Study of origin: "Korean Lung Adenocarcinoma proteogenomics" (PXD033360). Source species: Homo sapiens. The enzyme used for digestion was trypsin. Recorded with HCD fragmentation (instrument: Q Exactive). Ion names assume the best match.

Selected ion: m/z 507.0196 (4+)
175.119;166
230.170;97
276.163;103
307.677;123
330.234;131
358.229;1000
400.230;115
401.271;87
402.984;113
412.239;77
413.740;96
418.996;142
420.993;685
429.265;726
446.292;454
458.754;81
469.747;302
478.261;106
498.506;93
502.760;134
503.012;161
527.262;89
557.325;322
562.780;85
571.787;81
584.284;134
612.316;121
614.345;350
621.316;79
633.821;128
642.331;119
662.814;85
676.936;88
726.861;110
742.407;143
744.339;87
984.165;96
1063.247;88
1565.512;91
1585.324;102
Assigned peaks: y1 175.119 | y3 400.230 | y6++ 413.740 | y6+++ 276.163 | y7++ 478.261 | y10++ 642.331 | b1 358.229 | b2 429.265 | b3 557.325 | b4 614.345 | b5 742.407 | y7-NH3++ 469.747 | y8-NH3++ 527.262 | y9-NH3++ 584.284 | y10-NH3++ 633.821 | b2-NH3 412.239 | b11-NH3++ 726.861 | a1 330.234 | a2 401.271 | precursor-NH3++++ 502.760 | cleaved tag 230.170 | precursor-NH3++++ isotope 503.012
Matches:
1. (tmt)-QAQGQVNDENRRPQR: 99%
Molecular formula: C78[13C]4H138N31[15N]O28; Theoretical neutral mass: 2024.0463 Da; Mass error: +1.5 ppm; Share of listed intensity explained: 64%; Cleavages seen: 9 of 14; Protein's organism: Homo sapiens; Residues whose order the peaks leave open: V6-D8, N10-R12, P13-Q14